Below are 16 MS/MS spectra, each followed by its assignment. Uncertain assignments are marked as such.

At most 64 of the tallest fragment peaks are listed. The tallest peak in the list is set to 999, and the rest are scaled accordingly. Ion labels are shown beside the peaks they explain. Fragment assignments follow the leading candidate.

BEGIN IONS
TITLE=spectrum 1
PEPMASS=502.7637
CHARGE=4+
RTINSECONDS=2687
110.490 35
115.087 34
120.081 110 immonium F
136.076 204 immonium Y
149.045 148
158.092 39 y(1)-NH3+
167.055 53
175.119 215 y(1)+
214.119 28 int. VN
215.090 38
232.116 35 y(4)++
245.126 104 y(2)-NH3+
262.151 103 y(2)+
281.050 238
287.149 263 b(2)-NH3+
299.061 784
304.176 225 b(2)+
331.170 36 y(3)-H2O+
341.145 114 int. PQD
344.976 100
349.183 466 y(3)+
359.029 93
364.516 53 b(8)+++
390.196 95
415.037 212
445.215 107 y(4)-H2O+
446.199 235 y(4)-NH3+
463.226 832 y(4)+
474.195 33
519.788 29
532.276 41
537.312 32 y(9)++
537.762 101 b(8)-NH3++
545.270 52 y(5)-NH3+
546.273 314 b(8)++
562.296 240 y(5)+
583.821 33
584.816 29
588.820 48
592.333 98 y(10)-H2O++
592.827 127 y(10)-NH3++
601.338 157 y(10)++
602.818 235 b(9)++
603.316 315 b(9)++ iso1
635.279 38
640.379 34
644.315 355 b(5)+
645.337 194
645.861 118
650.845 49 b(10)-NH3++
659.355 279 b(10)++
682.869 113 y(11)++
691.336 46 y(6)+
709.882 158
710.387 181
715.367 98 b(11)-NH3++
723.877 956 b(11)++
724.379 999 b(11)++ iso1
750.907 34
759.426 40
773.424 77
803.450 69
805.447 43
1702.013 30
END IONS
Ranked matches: {"FRPQDYQRLLEVNSSR": "very high, 99%"}
Mods: none | Calculated monoisotopic mass: 2007.0286 Da | Share of listed intensity explained: 72% | Backbone bonds with an ion: 12 of 15

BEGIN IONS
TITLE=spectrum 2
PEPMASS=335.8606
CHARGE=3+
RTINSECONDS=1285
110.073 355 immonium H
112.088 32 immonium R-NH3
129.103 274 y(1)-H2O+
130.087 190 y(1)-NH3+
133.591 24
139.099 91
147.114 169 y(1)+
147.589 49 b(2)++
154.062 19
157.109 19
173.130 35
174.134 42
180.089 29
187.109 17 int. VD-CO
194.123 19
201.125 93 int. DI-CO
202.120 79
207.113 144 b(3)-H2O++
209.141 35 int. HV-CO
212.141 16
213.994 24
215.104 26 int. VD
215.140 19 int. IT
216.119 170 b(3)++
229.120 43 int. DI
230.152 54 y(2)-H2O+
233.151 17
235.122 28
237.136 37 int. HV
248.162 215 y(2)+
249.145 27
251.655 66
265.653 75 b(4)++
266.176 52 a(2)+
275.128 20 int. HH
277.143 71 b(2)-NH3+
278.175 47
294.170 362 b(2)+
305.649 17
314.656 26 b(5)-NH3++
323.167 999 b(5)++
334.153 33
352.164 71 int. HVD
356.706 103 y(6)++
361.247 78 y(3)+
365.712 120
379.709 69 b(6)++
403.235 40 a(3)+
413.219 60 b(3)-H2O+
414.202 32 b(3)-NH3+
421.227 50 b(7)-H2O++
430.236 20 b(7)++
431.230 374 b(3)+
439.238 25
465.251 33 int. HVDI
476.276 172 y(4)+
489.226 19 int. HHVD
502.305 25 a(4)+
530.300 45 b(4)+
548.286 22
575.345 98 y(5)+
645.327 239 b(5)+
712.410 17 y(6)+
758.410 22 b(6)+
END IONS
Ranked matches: {"RHHVDITK": "very high, 99%"}
Mods: none | Calculated monoisotopic mass: 1004.5516 Da | Share of listed intensity explained: 86% | Backbone bonds with an ion: 6 of 7

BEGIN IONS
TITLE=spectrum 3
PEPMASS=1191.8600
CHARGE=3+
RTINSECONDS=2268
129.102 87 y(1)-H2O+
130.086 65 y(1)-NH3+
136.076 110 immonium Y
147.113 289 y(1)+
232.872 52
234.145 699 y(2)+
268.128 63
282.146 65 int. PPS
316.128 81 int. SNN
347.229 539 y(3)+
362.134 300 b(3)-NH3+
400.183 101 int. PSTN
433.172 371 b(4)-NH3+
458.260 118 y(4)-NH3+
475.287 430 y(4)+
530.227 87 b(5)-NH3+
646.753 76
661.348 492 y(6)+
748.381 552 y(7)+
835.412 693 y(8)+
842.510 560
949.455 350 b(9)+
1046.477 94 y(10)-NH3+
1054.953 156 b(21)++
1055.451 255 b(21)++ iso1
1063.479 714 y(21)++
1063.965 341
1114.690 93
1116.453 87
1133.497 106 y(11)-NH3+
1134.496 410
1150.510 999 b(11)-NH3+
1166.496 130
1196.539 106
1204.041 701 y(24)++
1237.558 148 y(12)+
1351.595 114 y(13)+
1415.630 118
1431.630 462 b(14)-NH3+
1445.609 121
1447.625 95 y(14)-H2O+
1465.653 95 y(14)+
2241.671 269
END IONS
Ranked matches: {"QSYAPAPHPM(+15.99)APPSPSTNSSSNNSSNNSSGEQLSK": "high, 90%"}
Mods: oxidation on M10 | Calculated monoisotopic mass: 3572.5710 Da | Share of listed intensity explained: 79% | Backbone bonds with an ion: 13 of 34

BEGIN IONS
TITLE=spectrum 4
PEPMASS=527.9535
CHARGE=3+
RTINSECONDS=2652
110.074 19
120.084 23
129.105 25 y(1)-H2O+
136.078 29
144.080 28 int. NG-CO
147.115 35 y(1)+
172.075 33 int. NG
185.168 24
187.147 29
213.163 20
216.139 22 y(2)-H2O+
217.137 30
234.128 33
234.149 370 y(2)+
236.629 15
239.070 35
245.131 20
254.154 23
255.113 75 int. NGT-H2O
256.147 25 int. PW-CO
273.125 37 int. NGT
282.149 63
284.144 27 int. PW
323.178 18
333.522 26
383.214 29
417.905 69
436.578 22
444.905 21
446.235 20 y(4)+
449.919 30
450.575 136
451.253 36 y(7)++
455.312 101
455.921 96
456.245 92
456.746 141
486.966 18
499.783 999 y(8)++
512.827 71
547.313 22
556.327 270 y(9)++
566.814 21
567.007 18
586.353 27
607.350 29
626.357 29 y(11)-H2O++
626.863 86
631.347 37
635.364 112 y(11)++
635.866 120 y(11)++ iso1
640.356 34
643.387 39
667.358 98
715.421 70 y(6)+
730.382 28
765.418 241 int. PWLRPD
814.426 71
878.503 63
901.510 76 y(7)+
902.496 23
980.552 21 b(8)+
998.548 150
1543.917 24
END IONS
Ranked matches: {"(+42.01)-RNGTLPWLRPDSK": "very high, 99%"}
Mods: acetylation on the N-terminus | Calculated monoisotopic mass: 1580.8423 Da | Share of listed intensity explained: 57% | Backbone bonds with an ion: 9 of 12

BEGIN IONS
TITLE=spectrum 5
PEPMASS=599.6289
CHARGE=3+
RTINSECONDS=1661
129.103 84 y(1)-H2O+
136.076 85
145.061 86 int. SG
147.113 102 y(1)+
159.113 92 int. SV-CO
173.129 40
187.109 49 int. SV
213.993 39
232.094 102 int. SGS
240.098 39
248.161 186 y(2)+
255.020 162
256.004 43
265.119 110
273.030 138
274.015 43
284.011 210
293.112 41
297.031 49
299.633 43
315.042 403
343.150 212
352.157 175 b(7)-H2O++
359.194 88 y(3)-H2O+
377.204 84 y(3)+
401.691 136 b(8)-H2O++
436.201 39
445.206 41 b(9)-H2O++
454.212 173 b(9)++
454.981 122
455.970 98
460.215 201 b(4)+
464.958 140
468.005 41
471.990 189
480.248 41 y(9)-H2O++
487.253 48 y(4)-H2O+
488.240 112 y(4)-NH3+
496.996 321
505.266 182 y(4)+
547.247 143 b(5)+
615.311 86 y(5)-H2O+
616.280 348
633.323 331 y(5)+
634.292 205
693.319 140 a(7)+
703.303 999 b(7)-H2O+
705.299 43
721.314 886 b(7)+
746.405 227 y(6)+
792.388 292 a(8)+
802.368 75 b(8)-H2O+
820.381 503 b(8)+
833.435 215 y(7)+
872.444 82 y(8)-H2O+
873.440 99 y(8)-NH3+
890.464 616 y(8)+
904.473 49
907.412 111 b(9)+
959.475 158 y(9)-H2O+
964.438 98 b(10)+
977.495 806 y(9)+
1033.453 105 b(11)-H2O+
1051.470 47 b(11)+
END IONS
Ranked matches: {"RSTDSSSVSGSLQQETK": "very high, 99%"}
Mods: none | Calculated monoisotopic mass: 1795.8548 Da | Share of listed intensity explained: 71% | Backbone bonds with an ion: 12 of 16

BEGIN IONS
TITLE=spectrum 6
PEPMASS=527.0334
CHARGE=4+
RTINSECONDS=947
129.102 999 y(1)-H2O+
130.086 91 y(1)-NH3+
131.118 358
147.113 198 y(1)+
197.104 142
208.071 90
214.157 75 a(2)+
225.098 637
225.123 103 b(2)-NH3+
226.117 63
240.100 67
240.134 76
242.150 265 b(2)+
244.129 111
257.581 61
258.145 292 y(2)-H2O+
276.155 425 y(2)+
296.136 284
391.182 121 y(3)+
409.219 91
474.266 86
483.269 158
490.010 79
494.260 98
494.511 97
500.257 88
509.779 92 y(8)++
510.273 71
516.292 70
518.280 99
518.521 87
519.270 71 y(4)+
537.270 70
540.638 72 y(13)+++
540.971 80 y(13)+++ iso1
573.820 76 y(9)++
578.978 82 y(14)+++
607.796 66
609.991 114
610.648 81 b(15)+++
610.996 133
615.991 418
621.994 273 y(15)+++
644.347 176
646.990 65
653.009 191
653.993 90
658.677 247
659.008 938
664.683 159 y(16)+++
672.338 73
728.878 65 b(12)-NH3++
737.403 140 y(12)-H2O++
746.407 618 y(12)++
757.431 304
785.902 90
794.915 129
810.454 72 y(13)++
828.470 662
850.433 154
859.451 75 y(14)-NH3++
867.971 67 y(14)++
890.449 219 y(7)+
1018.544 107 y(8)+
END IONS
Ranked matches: {"LQEDKPTFKKEEIKDEK": "very high, 99%"}
Mods: none | Calculated monoisotopic mass: 2104.1052 Da | Share of listed intensity explained: 42% | Backbone bonds with an ion: 12 of 16

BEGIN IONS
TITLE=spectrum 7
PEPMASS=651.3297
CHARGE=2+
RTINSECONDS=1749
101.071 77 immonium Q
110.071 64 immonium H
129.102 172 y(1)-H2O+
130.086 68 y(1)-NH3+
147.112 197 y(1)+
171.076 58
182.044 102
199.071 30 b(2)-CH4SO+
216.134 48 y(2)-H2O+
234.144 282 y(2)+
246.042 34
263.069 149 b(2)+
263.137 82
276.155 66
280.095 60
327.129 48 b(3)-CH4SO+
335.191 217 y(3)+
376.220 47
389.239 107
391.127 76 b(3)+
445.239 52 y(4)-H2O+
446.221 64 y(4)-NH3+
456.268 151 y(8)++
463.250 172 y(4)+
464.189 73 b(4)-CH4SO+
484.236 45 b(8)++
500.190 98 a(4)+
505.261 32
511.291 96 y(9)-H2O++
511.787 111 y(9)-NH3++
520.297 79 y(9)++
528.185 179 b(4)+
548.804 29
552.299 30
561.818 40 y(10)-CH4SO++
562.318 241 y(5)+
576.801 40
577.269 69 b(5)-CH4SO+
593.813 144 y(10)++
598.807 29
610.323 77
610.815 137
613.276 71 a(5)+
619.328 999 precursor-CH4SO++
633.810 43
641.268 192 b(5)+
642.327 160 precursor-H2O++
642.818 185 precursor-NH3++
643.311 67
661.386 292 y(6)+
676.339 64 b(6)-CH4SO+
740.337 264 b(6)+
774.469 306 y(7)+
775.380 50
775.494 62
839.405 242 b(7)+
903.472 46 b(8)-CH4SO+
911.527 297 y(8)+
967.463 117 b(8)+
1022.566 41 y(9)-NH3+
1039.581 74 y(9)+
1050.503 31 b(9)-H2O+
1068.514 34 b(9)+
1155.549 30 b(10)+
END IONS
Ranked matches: {"DM(+15.99)QHLVVQTSK": "very high, 99%"}
Mods: oxidation on M2 | Calculated monoisotopic mass: 1300.6445 Da | Share of listed intensity explained: 85% | Backbone bonds with an ion: 10 of 10

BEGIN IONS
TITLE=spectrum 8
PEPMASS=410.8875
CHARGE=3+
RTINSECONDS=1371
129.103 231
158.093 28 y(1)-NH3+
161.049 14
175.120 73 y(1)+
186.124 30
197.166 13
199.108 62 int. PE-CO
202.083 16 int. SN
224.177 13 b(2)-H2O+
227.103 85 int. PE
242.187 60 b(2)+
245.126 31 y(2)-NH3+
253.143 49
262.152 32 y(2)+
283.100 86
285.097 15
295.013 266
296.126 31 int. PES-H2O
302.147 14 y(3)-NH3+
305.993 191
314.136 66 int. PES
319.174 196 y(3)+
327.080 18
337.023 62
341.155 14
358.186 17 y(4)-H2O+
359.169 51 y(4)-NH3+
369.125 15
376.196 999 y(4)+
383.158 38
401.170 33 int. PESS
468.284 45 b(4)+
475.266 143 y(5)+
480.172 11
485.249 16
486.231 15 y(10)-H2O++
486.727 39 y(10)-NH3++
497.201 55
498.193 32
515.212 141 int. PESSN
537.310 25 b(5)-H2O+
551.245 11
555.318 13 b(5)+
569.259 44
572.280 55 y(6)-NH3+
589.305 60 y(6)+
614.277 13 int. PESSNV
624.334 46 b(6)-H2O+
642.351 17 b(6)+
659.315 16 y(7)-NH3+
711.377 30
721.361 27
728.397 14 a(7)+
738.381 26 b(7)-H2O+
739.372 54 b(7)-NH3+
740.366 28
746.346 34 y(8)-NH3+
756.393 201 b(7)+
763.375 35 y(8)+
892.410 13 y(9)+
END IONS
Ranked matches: {"KIPESSNVGGSR": "very high, 99%"}
Mods: none | Calculated monoisotopic mass: 1229.6364 Da | Share of listed intensity explained: 68% | Backbone bonds with an ion: 10 of 11

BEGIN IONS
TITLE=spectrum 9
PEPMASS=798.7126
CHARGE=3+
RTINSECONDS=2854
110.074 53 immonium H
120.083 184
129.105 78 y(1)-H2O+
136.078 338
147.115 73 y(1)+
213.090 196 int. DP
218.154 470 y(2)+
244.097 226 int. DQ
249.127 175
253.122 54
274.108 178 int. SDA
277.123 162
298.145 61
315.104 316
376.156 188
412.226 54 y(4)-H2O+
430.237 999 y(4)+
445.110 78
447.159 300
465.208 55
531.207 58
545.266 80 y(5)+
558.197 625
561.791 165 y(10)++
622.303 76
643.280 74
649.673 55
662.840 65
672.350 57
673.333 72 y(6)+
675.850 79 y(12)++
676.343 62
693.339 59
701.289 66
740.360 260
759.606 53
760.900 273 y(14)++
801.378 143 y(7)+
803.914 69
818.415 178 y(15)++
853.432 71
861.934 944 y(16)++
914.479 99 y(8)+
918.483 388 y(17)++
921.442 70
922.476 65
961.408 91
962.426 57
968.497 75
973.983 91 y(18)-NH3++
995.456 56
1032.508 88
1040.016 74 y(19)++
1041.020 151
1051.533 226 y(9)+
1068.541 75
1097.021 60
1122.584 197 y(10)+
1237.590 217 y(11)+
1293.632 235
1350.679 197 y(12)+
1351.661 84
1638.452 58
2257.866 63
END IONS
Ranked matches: {"(+42.01)-IC(+57.02)DQISDAVLDAHLQQDPDAK": "very high, 99%"}
Mods: acetylation on the N-terminus and carbamidomethylation on C2 | Calculated monoisotopic mass: 2393.1169 Da | Share of listed intensity explained: 55% | Backbone bonds with an ion: 16 of 20

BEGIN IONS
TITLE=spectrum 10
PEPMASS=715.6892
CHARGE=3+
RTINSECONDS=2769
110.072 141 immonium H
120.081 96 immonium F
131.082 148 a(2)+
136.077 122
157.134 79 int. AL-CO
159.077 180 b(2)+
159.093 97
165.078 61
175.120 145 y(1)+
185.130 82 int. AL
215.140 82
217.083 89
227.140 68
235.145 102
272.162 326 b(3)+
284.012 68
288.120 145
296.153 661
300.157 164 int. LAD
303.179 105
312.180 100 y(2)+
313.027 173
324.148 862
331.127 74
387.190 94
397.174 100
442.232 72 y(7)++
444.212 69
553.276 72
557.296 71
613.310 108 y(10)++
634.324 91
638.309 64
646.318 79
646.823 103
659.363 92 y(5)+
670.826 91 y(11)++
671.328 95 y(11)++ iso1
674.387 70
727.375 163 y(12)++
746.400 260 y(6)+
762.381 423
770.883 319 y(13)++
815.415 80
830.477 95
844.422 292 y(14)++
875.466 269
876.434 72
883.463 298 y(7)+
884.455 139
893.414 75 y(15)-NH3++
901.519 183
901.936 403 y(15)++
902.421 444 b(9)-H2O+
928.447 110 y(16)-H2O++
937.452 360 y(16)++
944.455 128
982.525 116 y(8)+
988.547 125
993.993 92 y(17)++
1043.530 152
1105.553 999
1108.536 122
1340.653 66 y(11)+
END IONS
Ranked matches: {"SALADFSLDNEVHSSFIHR": "very high, 99%"}
Mods: none | Calculated monoisotopic mass: 2144.0287 Da | Share of listed intensity explained: 44% | Backbone bonds with an ion: 14 of 18

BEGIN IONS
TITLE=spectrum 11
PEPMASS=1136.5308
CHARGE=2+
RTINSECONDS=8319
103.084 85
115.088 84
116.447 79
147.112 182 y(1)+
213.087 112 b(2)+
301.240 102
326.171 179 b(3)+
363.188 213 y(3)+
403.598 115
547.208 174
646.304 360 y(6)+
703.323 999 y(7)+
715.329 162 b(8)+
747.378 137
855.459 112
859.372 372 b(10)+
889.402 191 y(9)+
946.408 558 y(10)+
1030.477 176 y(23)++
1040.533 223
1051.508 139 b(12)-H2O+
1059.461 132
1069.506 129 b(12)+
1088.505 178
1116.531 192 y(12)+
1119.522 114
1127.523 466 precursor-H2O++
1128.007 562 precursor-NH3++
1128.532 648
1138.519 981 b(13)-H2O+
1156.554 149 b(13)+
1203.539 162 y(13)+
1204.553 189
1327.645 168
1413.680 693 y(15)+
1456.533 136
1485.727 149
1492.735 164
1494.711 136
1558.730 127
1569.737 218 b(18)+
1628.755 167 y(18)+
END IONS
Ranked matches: {"PN(+0.98)LSGSSAGSPLSGLGGEGPGESEK": "very high, 99%"}
Mods: deamidation on N2 | Calculated monoisotopic mass: 2271.0503 Da | Share of listed intensity explained: 69% | Backbone bonds with an ion: 13 of 24

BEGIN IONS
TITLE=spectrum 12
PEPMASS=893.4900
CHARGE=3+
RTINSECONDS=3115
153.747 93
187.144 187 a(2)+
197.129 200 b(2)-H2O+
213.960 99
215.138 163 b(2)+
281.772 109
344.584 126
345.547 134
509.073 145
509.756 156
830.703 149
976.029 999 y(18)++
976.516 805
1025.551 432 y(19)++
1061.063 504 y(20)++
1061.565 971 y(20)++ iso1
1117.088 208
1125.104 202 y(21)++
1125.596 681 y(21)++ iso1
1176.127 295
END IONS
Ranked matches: {"LTITQAVTTTTTWRPSSTTTIAGLR with an M+1 precursor": "low, 60%", "something else": "low, 40%"}

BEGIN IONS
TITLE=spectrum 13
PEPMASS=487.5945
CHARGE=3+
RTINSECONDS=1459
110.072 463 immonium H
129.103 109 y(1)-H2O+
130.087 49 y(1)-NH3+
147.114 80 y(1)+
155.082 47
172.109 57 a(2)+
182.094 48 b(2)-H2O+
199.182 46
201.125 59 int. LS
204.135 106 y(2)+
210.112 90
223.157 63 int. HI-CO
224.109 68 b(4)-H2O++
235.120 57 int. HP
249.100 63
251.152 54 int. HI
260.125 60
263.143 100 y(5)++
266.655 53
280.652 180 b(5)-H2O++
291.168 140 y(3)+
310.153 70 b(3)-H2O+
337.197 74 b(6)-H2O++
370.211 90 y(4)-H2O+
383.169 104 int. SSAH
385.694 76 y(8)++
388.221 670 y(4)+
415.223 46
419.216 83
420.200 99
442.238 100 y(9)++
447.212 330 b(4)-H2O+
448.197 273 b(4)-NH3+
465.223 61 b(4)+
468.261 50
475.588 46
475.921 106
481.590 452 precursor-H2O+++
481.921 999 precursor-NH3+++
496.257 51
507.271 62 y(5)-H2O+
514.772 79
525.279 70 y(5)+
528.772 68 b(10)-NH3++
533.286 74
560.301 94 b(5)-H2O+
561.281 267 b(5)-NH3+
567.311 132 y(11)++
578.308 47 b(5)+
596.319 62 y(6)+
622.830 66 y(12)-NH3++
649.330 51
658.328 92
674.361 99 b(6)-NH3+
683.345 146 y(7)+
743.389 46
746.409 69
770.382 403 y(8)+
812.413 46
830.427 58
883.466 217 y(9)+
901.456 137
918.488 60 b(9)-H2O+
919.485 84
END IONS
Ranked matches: {"QAQHILSSAHPSGK": "very high, 99%"}
Mods: none | Calculated monoisotopic mass: 1459.7532 Da | Share of listed intensity explained: 81% | Backbone bonds with an ion: 11 of 13

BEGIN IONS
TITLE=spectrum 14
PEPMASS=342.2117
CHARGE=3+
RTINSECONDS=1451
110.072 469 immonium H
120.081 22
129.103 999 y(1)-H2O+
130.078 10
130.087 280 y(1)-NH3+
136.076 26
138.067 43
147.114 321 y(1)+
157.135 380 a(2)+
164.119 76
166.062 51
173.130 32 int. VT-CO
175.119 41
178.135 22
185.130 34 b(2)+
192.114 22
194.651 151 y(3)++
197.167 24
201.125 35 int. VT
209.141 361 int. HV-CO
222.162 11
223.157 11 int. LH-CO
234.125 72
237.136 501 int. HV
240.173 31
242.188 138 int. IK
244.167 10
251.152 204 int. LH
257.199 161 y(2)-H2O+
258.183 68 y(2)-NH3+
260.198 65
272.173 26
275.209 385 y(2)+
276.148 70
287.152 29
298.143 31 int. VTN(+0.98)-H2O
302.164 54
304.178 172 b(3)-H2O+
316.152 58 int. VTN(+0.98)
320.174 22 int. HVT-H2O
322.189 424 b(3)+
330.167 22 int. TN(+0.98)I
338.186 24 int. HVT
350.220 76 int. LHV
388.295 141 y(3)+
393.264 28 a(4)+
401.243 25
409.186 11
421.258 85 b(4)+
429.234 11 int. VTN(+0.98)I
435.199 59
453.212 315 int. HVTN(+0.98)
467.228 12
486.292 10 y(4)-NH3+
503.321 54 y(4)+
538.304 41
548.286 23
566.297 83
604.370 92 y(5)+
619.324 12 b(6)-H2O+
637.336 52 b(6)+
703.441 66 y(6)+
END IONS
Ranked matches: {"ALHVTN(+0.98)IKK": "very high, 99%"}
Mods: deamidation on N6 | Calculated monoisotopic mass: 1023.6077 Da | Share of listed intensity explained: 87% | Backbone bonds with an ion: 7 of 8

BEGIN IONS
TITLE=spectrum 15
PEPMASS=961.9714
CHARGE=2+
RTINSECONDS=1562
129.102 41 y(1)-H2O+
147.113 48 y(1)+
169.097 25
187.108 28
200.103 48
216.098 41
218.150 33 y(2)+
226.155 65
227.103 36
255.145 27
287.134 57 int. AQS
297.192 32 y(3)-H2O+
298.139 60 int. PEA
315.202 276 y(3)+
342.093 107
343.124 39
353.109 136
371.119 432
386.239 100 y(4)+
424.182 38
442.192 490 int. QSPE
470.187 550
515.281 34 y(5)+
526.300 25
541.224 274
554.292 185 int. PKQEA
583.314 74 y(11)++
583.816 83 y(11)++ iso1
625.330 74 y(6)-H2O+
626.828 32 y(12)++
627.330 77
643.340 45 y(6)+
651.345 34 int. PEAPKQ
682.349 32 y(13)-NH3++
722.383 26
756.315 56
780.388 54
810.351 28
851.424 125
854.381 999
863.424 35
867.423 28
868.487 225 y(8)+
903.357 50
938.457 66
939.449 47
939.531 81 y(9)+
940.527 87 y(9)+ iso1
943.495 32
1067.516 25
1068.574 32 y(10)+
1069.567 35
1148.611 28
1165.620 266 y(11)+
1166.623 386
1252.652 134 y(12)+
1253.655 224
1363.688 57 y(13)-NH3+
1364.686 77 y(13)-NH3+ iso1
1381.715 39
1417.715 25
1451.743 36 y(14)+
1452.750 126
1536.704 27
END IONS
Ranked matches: {"(+42.01)-NTDVAQSPEAPKQEAPAK": "very high, 99%"}
Mods: acetylation on the N-terminus | Calculated monoisotopic mass: 1921.9381 Da | Share of listed intensity explained: 38% | Backbone bonds with an ion: 12 of 17

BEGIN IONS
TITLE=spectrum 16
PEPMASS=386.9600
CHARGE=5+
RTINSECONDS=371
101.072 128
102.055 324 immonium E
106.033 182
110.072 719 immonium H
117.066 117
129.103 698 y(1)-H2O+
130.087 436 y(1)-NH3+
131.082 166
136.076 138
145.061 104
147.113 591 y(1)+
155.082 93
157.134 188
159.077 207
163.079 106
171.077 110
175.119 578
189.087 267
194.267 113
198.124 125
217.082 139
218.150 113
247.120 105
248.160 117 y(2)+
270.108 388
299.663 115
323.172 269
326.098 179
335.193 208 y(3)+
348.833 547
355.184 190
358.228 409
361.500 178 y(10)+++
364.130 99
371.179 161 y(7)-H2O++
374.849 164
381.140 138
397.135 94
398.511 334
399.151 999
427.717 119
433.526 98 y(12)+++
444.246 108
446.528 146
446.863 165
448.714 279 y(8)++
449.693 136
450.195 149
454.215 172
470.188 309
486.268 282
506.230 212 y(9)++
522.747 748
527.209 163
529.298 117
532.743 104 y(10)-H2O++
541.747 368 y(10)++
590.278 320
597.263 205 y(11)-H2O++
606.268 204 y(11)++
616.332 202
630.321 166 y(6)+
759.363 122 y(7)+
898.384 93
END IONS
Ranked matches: {"(+42.01)-M(+15.99)ADEAGSEADHEGTHSTK": "very high, 99%"}
Mods: acetylation on the N-terminus and oxidation on M1 | Calculated monoisotopic mass: 1929.7647 Da | Share of listed intensity explained: 34% | Backbone bonds with an ion: 10 of 17

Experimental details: Species of origin: Homo sapiens. The digest was prepared with trypsin. Spectra were acquired by HCD fragmentation.